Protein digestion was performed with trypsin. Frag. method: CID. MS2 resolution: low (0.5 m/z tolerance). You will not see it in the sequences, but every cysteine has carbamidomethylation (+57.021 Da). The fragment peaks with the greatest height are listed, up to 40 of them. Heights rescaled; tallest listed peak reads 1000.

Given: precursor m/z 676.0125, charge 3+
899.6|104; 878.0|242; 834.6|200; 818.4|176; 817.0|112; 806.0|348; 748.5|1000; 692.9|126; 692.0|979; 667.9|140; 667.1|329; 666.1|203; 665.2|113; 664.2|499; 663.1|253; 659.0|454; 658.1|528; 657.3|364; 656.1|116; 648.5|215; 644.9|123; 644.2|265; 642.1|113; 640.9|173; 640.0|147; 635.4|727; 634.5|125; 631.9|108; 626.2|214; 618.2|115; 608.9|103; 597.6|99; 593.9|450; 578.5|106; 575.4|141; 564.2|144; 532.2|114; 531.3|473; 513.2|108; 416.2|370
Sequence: DAAYQIIHDELLLDGSPR - 90%
Modifications: none
Elemental formula: C89H140N24O30
Calculated mass: 2025.0167 Da
Matched intensity: 45%
Order not fixed by the main ion series: D1-L11, P17-R18
Peaks accounted for:
899.6|104 [?]; 878.0|242 [b16(2+)]; 834.6|200 [b15(2+)]; 818.4|176 [?]; 817.0|112 [?]; 806.0|348 [b14(2+)]; 748.5|1000 [b13(2+)]; 692.9|126 [?]; 692.0|979 [b12(2+)]; 667.9|140 [?]; 667.1|329 [?]; 666.1|203 [?]; 665.2|113 [?]; 664.2|499 [?]; 663.1|253 [?]; 659.0|454 [?]; 658.1|528 [?]; 657.3|364 [?]; 656.1|116 [?]; 648.5|215 [?]; 644.9|123 [?]; 644.2|265 [y6]; 642.1|113 [?]; 640.9|173 [?]; 640.0|147 [?]; 635.4|727 [b11(2+)]; 634.5|125 [?]; 631.9|108 [?]; 626.2|214 [?]; 618.2|115 [?]; 608.9|103 [?]; 597.6|99 [?]; 593.9|450 [?]; 578.5|106 [?]; 575.4|141 [?]; 564.2|144 [?]; 532.2|114 [y5 M+1]; 531.3|473 [y5]; 513.2|108 [y5-H2O]; 416.2|370 [y4]